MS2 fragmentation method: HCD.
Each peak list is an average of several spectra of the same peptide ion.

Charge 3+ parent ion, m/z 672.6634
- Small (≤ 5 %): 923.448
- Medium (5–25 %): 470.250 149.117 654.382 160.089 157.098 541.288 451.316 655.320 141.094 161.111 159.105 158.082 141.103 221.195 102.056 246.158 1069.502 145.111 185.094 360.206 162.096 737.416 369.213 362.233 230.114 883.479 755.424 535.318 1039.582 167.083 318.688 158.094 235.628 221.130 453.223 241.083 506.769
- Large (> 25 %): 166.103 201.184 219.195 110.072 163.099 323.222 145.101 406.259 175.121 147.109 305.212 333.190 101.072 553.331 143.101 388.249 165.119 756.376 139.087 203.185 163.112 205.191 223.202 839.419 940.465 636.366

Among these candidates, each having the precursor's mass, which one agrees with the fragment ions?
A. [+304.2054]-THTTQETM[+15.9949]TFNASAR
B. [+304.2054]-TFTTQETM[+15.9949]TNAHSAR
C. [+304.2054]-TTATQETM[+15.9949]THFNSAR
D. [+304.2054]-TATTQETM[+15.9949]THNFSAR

(B)

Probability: 0.99
Ions assigned: 110.07 (Imm-H); 406.26 (b(1)); 175.12 (y(1)); 305.21 (intact tag); 333.19 (y(3)); 101.07 (Imm-Q); 553.33 (b(2)); 756.38 (y(7)); 839.42 (y(8)-64); 940.47 (y(9)-64); 636.37 (b(3)-18); 470.25 (y(4)); 654.38 (b(3)); 541.29 (y(5)); 655.32 (y(6)); 102.06 (Imm-E); 246.16 (y(2)); 1069.50 (y(10)-64); 737.42 (b(4)-18); 883.48 (b(5)); 755.42 (b(4)); 535.32 (b(2)-18); 158.09 (y(1)-17); 235.63 (y(4)(2+)); 453.22 (y(4)-17)